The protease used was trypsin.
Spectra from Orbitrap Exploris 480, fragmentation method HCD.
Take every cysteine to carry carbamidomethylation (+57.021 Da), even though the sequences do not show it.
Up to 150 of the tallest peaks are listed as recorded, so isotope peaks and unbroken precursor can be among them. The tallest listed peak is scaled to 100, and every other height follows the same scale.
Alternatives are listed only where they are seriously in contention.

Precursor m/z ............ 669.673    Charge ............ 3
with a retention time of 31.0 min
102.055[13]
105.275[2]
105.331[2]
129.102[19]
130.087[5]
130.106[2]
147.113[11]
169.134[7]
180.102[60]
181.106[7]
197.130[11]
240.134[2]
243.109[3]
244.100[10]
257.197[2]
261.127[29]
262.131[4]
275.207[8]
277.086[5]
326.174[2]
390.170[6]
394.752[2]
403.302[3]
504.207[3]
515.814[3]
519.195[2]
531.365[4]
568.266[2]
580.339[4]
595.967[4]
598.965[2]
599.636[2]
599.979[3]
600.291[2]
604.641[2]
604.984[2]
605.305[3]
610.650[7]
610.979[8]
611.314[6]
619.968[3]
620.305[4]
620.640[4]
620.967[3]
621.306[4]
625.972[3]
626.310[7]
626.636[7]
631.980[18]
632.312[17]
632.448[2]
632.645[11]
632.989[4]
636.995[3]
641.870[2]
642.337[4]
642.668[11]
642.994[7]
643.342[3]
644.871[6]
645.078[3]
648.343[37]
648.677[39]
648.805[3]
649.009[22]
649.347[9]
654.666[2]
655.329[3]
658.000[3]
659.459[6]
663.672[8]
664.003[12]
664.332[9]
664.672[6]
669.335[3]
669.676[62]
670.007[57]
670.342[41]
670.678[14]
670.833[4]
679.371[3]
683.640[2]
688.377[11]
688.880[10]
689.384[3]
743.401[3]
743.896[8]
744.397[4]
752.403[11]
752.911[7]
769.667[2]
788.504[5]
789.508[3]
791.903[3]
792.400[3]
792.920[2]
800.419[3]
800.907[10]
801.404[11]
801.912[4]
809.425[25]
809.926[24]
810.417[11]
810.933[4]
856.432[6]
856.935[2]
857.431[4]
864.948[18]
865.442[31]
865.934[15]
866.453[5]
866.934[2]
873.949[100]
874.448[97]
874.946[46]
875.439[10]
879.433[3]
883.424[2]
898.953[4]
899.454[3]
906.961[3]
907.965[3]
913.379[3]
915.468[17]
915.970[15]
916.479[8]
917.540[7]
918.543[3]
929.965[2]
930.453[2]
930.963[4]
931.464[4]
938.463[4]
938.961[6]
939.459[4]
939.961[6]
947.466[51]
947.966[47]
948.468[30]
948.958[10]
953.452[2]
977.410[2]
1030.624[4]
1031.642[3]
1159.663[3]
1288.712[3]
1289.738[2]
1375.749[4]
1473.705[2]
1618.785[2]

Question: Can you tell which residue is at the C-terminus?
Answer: K, lysine.

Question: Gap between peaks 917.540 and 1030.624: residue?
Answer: The difference is 113.084, which corresponds to leucine or isoleucine (L/I), residue mass 113.084.

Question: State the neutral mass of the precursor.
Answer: Evaluating 3 × (m/z − 1.00728) gives 2005.997 Da.

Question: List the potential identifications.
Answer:
1. IM[+15.9949]ENQSEELEEKQKKK	very high

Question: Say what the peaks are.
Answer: 102.055 -> Imm-E; 129.102 -> y1-H2O; 130.087 -> y1-NH3; 130.106 -> y1-H2O iso1; 147.113 -> y1; 197.130 -> b2-CH4SO; 243.109 -> NQ internal; 257.197 -> y2-H2O; 261.127 -> b2; 262.131 -> b2 iso1; 275.207 -> y2; 277.086 -> M[+15.9949]E internal; 326.174 -> b3-CH4SO; 390.170 -> b3; 394.752 -> y6^2; 403.302 -> y3; 504.207 -> b4; 515.814 -> y8^2; 531.365 -> y4; 580.339 -> y9^2; 631.980 -> y15^3; 632.312 -> y15^3 iso1; 632.645 -> y15^3 iso2; 644.871 -> y10^2; 648.343 -> prec-CH4SO^3; 648.677 -> prec-CH4SO^3 iso1; 649.009 -> prec-CH4SO^3 iso2; 649.347 -> prec-CH4SO^3 iso3; 659.459 -> y5; 663.672 -> prec-H2O^3; 664.003 -> prec-NH3^3; 664.332 -> prec-NH3^3 iso1; 664.672 -> prec-NH3^3 iso2; 669.676 -> prec^3; 670.007 -> prec^3 iso1; 670.342 -> prec^3 iso2; 670.678 -> prec^3 iso3; 679.371 -> y11-H2O^2; 688.377 -> y11^2; 688.880 -> y11^2 iso1; 689.384 -> y11^2 iso2; 743.401 -> y12-H2O^2; 743.896 -> y12-NH3^2; 744.397 -> y12-NH3^2 iso1; 752.403 -> y12^2; 752.911 -> y12^2 iso1; 788.504 -> y6; 789.508 -> y6 iso1; 800.419 -> y13-H2O^2; 800.907 -> y13-NH3^2; 801.404 -> y13-NH3^2 iso1; 801.912 -> y13-NH3^2 iso2; 809.425 -> y13^2; 809.926 -> y13^2 iso1; 864.948 -> y14-H2O^2; 865.442 -> y14-NH3^2; 873.949 -> y14^2; 874.448 -> y14^2 iso1; 874.946 -> y14^2 iso2; 915.468 -> y15-CH4SO^2; 915.970 -> y15-CH4SO^2 iso1; 916.479 -> y15-CH4SO^2 iso2; 917.540 -> y7; 918.543 -> y7 iso1; 930.963 -> b15^2; 931.464 -> b15^2 iso1; 938.463 -> y15-H2O^2; 938.961 -> y15-NH3^2; 939.459 -> y15-NH3^2 iso1; 939.961 -> y15-NH3^2 iso2; 947.466 -> y15^2; 947.966 -> y15^2 iso1; 948.468 -> y15^2 iso2; 1030.624 -> y8; 1159.663 -> y9; 1288.712 -> y10; 1375.749 -> y11